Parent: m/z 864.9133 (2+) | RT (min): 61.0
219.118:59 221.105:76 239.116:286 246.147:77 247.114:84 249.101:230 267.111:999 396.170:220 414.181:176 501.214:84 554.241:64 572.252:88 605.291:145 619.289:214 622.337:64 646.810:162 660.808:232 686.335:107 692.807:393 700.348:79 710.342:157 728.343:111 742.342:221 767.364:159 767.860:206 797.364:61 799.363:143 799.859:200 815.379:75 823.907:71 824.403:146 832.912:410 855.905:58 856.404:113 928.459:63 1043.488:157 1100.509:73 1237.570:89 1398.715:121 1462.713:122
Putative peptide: HEFSAKDIDGHM[Oxidation]VNL
Confidence: near certain, 99%
PTMs: oxidation on M12
Error: +10.6 ppm
Explained intensity: 78%
Bond coverage: 13 of 14
Protein match: Phospholipid hydroperoxide glutathione peroxidase GPX4 (GPX4, P36969)
Protein's organism: Homo sapiens
Precursor neutral mass: 1727.812 Da
Residues whose order the peaks leave open: H1-E2
Ion assignments: b2 at 267.111; p-CH4SO^2 at 832.912; b12^2 at 692.807; a2 at 239.116; b2-H2O at 249.101; b13^2 at 742.342; b3-H2O at 396.170; b11^2 at 619.289; b14^2+i at 799.859; b3 at 414.181; b9 at 1043.488; b14^2 at 799.363; y13 at 1462.713; y13-CH4SO at 1398.715; p-NH3^2 at 856.404; y6 at 686.335; b11 at 1237.570; b5 at 572.252; internal M[Oxidation]V at 247.114; b4 at 501.214; b6 at 700.348; y2 at 246.147; b7 at 815.379; b10 at 1100.509; b5-H2O at 554.241; y6-CH4SO at 622.337; b8 at 928.459; b7-H2O at 797.364; internal M[Oxidation]V-CO at 219.118; p-H2O^2 at 855.905

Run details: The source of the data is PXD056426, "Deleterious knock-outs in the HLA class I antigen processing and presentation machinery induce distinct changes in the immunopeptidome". The origin of the sample is Homo sapiens. The sample: strain: HAP1; material: cultured cells; extract: HLA class I immunopeptides (W6/32 immunoprecipitation). The samples were not digested with a protease. The spectra come from Q Exactive HF, and fragmentation was by HCD.